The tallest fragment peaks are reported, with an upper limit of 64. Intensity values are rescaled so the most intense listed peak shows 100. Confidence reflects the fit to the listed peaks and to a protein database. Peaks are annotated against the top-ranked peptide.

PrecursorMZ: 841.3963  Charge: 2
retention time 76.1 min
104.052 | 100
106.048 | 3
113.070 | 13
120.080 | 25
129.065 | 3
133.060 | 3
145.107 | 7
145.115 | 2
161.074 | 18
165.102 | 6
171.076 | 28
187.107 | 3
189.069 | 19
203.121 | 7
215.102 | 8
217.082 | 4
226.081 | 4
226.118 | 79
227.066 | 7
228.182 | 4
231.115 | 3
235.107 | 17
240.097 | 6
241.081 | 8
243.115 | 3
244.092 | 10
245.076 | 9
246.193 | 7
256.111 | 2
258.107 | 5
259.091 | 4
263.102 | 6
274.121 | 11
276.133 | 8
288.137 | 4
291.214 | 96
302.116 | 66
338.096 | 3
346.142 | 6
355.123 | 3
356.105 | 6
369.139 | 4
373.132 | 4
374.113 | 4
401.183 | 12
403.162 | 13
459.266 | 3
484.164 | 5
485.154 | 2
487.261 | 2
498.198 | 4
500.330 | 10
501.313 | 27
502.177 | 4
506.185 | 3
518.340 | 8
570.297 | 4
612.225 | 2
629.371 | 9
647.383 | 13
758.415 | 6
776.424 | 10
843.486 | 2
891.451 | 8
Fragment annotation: immonium M 104.052 | immonium F 120.080 | int. GM-CO 161.074 | b2 171.076 | int. VD-CO 187.107 | int. GM 189.069 | int. MV-CO 203.121 | int. VD 215.102 | int. DE-CO 217.082 | int. DE-H2O 227.066 | int. MV 231.115 | int. DF-CO 235.107 | int. EQ-H2O 240.097 | int. EE-H2O 241.081 | int. QD 244.092 | int. DE 245.076 | int. EQ 258.107 | int. EE 259.091 | int. DF 263.102 | a3 274.121 | int. FQ 276.133 | int. GMV 288.137 | y1 291.214 | b3 302.116 | int. MVD 346.142 | int. QDE-H2O 355.123 | int. QDE 373.132 | b4 401.183 | int. GMVD 403.162 | b5-H2O 498.198 | y3-H2O 500.330 | y3-NH3 501.313 | int. QDEE 502.177 | int. DFQD 506.185 | y3 518.340 | y4-H2O 629.371 | y4 647.383 | y5-H2O 758.415 | y5 776.424 | y6 891.451
Peptide candidates:
#1 [Acetyl]-AGMVDFQDEEQVK[iTRAQ4plex] 0.99
Modified residues: acetylation on the N-terminus and an iTRAQ 4-plex tag on K13
Elemental formula: C69[13C]3H112N17[15N]O26S
Calculated monoisotopic mass: 1680.7787 Da
Bonds covered: 8 of 12
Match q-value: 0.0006
From protein: Cytochrome c oxidase assembly factor 7 (COA7, Q96BR5)
Position in protein: 2-14
Residues the ladder does not order: A1-G2, D5-Q7, Q11-V12

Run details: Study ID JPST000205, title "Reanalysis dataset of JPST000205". Sample origin: Homo sapiens. Peptides were produced with trypsin as the protease. Measurements were performed with LTQ Orbitrap Velos as the instrument.